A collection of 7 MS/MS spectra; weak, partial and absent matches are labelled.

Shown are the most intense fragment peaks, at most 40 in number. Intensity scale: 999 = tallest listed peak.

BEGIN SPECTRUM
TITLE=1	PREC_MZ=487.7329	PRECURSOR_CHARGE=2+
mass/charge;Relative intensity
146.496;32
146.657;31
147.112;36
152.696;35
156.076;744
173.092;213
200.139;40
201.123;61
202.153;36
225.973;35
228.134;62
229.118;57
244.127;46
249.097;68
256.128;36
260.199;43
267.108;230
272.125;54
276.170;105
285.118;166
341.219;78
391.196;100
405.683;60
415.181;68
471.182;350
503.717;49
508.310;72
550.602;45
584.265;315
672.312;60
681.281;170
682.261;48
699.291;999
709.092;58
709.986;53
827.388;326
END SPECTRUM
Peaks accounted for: 156.076 -> y_1, 285.118 -> y_2, 471.182 -> y_4, 584.265 -> y_5, 699.291 -> y_6, 827.388 -> y_7, 276.170 -> b_2, 391.196 -> b_3, 267.108 -> y_2-18, 681.281 -> y_6-18, 405.683 -> y_7-17^2, 244.127 -> b_4-17^2, 201.123 -> internal DL-28, 229.118 -> internal DL, 415.181 -> internal DLGE
Match: FKDLGEEH 99%

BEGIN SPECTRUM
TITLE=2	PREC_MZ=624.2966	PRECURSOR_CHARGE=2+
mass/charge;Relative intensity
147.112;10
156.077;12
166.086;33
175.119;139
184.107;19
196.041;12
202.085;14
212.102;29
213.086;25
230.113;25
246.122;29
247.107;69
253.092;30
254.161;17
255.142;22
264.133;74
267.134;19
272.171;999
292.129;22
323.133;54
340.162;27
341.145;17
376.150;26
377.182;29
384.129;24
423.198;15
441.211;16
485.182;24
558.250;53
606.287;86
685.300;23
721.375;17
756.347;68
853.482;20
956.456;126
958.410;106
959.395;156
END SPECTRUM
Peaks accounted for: 175.119 -> y_1, 272.171 -> y_2, 756.347 -> y_6, 956.456 -> y_8, 292.129 -> b_2, 254.161 -> y_2-18, 255.142 -> y_2-17, 376.150 -> b_3-17, 958.410 -> b_8-18, 959.395 -> b_8-17, 264.133 -> a_2, 213.086 -> internal DP, 253.092 -> internal HD, 485.182 -> internal TMHD
Match: QYTVTMHDPR 65%

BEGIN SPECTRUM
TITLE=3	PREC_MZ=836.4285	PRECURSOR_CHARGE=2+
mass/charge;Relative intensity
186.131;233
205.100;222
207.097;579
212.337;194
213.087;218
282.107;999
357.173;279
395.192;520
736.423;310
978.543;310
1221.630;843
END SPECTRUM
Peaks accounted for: 207.097 -> y_2, 213.087 -> b_2, 736.423 -> b_7, 978.543 -> b_9, 1221.630 -> b_11, 282.107 -> b_3-18, 395.192 -> b_4-18, 357.173 -> internal LQD
Match: DPSLPLLELQDIMTS 90%

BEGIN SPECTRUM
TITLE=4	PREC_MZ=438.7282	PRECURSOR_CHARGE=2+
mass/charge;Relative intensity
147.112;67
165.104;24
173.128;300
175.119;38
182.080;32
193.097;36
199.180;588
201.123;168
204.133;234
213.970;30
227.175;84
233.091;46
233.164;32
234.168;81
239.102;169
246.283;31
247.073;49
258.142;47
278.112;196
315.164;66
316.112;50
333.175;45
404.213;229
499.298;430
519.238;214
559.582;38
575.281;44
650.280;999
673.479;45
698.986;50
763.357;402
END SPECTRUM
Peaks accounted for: 147.112 -> y_1, 204.133 -> y_2, 333.175 -> y_3, 404.213 -> y_4, 519.238 -> y_5, 650.280 -> y_6, 763.357 -> y_7, 227.175 -> b_2, 315.164 -> y_3-18, 199.180 -> a_2, 247.073 -> internal MD, 316.112 -> internal DAE
Match: LLMDAEGK 99%

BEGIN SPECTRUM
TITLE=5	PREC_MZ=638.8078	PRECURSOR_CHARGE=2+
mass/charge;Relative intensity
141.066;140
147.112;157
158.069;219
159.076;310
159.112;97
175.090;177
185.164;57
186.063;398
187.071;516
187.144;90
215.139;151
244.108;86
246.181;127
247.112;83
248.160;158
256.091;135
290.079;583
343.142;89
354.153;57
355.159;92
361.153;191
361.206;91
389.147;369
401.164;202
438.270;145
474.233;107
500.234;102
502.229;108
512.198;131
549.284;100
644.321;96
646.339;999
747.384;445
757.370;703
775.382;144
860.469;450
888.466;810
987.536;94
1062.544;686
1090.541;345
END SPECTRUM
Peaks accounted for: 147.112 -> y_1, 246.181 -> y_2, 361.206 -> y_3, 549.284 -> y_5, 646.339 -> y_6, 775.382 -> y_7, 888.466 -> y_8, 987.536 -> y_9, 1090.541 -> y_10, 187.071 -> b_2, 290.079 -> b_3, 389.147 -> b_4, 502.229 -> b_5, 757.370 -> y_7-18, 159.076 -> a_2, 361.153 -> a_4, 474.233 -> a_5, 401.164 -> internal PSTD, 500.234 -> internal PSTDV
Match: GECVIT[+27.9949]PSTDVK 90%

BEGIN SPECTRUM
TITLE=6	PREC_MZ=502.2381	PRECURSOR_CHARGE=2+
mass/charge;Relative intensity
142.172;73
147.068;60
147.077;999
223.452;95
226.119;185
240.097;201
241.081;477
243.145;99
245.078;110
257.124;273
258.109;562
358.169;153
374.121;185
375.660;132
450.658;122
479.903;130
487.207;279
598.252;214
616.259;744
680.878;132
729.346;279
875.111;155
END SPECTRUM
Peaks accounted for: 147.077 -> y_1, 243.145 -> b_2, 358.169 -> b_3, 487.207 -> b_4, 616.259 -> b_5, 729.346 -> b_6, 257.124 -> y_2-18, 258.109 -> y_2-17, 226.119 -> b_2-17, 598.252 -> b_5-18, 245.078 -> internal DE, 374.121 -> internal DEE
Match: NKDEEIQQ 99%

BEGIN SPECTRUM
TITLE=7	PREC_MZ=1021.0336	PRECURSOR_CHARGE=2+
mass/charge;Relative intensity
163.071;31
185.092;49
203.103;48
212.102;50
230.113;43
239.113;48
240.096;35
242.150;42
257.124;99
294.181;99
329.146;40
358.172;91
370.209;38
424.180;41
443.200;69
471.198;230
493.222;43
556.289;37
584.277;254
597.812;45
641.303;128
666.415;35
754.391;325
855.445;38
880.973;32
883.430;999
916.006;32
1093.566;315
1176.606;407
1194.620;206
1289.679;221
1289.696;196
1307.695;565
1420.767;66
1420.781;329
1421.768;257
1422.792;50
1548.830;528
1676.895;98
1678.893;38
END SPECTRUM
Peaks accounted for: 163.071 -> y_2, 493.222 -> y_5, 471.198 -> b_4, 584.277 -> b_5, 641.303 -> b_6, 754.391 -> b_7, 883.430 -> b_8, 1093.566 -> b_10, 1194.620 -> b_11, 597.812 -> b_11^2, 1307.695 -> b_12, 1420.781 -> b_13, 1548.830 -> b_14, 1676.895 -> b_15, 1176.606 -> b_11-18, 1289.696 -> b_12-18, 880.973 -> b_16-17^2, 443.200 -> a_4, 556.289 -> a_5, 185.092 -> internal TT-18, 203.103 -> internal TT, 212.102 -> internal QT-18, 230.113 -> internal QT, 242.150 -> internal LQ, 257.124 -> internal QQ, 358.172 -> internal QQT, 370.209 -> internal LQQ, 666.415 -> internal PITLLQ
Match: DFAHLGLEPITLLQQTTSG 99%

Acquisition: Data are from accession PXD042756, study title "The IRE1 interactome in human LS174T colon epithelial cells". organism=Homo sapiens. Protease: trypsin. What were the spectra measured on? Q Exactive. Charge deconvolution was applied to those fragments whose charge was readable.